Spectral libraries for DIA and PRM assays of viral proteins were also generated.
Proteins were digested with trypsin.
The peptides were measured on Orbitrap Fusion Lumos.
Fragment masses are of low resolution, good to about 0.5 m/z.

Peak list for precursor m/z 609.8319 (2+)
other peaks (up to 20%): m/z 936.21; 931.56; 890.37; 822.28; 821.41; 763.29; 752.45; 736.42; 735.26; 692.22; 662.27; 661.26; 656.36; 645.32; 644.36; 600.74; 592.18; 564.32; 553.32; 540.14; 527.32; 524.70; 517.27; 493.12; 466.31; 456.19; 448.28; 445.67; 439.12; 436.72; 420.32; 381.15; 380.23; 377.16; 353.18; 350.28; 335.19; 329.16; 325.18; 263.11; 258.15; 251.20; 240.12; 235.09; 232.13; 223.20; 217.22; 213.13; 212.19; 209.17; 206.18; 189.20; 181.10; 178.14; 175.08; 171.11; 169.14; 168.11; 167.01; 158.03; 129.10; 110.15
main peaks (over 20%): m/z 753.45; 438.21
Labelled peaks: 753.45 -> y7; 438.21 -> a5; 600.74 -> precursor-H2O^2; 466.31 -> b5; 527.32 -> y5; 110.15 -> Imm-H; 445.67 -> y8^2; 175.08 -> y1; 456.19 -> y4; 656.36 -> y6; 553.32 -> y11^2; 258.15 -> b3; 448.28 -> b5-H2O; 240.12 -> b3-H2O; 171.11 -> b2; 329.16 -> b4; 763.29 -> b8
Candidate peptides:
1. LGSAHPEAPALR (99%)
Modified residues: none; Calculated monoisotopic mass: 1217.6517 Da; Matched intensity: 58%; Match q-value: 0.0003; Order taken from the database: P9-L11